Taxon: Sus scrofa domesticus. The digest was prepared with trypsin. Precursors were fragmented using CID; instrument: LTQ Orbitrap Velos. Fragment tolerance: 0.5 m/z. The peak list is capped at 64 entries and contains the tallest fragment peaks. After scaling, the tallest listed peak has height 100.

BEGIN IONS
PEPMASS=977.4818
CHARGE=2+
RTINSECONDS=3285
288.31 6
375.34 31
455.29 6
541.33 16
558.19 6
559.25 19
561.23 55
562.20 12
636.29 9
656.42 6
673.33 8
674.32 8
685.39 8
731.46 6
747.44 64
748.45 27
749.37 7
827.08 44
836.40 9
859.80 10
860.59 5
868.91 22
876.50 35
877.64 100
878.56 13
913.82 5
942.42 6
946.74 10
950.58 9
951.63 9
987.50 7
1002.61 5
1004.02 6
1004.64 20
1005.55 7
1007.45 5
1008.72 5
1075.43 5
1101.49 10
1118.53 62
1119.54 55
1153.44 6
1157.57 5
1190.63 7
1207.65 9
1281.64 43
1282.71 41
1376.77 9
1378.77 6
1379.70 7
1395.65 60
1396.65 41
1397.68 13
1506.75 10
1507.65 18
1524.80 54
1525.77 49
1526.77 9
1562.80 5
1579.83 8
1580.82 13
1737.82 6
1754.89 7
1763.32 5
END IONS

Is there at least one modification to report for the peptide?
No, none to report.

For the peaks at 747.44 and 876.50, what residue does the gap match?
Observed 129.06, residue mass 129.04, matched to glutamate (E).

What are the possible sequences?
SITKENYNQEWWSLR
Posterior probability: 0.90

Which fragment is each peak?
288.31,y_2
375.34,y_3
541.33,b_5-H2O
559.25,b_5
561.23,y_4
562.20,y_4 M+1
656.42,b_6-NH3
673.33,b_6
747.44,y_5
748.45,y_5 M+1
827.08,y_12^2
836.40,b_7
876.50,y_6
877.64,y_13^2
950.58,b_8
987.50,y_7-NH3
1004.64,y_7
1005.55,y_7 M+1
1101.49,y_8-NH3
1118.53,y_8
1119.54,y_8 M+1
1190.63,b_10-NH3
1207.65,b_10
1281.64,y_9
1282.71,y_9 M+1
1376.77,b_11-NH3
1378.77,y_10-NH3
1395.65,y_10
1396.65,y_10 M+1
1506.75,y_11-H2O
1507.65,y_11-NH3
1524.80,y_11
1525.77,y_11 M+1
1562.80,b_12-NH3
1579.83,b_12